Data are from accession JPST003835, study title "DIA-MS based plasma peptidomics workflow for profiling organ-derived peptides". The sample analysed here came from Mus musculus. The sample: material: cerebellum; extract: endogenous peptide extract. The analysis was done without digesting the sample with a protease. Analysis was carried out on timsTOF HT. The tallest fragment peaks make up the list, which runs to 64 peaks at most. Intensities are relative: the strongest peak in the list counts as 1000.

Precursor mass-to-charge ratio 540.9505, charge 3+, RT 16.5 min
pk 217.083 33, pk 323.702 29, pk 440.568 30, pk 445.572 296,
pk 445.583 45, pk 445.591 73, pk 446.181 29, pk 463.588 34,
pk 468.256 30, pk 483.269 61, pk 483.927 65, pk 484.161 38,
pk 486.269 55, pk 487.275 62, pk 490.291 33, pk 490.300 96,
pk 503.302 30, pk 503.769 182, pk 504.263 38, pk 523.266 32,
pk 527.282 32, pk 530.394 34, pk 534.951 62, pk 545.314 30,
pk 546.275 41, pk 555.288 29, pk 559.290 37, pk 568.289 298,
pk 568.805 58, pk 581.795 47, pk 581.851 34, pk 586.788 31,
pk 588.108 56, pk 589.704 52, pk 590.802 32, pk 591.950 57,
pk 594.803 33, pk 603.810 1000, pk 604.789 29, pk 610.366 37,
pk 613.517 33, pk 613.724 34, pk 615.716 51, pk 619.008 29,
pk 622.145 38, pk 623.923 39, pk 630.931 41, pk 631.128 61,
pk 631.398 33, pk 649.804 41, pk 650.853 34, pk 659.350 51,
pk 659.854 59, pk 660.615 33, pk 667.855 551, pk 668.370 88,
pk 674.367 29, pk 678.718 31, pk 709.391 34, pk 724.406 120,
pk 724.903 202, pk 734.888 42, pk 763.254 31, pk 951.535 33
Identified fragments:
| m/z | ion |
|---|---|
| 490.300 | y(4) |
| 323.702 | y(5) 2+ |
| 503.769 | y(9) 2+ |
| 568.289 | y(10) 2+ |
| 603.810 | y(11) 2+ |
| 667.855 | y(12) 2+ |
| 445.572 | y(12) 3+ |
| 724.406 | y(13) 2+ |
| 483.269 | y(13) 3+ |
| 486.269 | b(4) |
| 559.290 | y(10)-H2O 2+ |
| 594.803 | y(11)-H2O 2+ |
| 659.350 | y(12)-NH3 2+ |
| 534.951 | precursor-H2O 3+ |
| 217.083 | int(ES) |
| 659.854 | y(12)-NH3 2+ M+1 |
| 724.903 | y(13) 2+ M+1 |
Suggested sequence: (+42.01)-MLKAESSGERTTLR (firm)
Mods: acetylation on the N-terminus | Elemental formula: C66H117N21O24S | Monoisotopic mass: 1619.8301 Da | Precursor error: -0.3 ppm | Source protein: Neurabin-1 (Ppp1r9a, H3BJD6) | Species: Mus musculus | Order taken from the database: S6-E9, T11-R14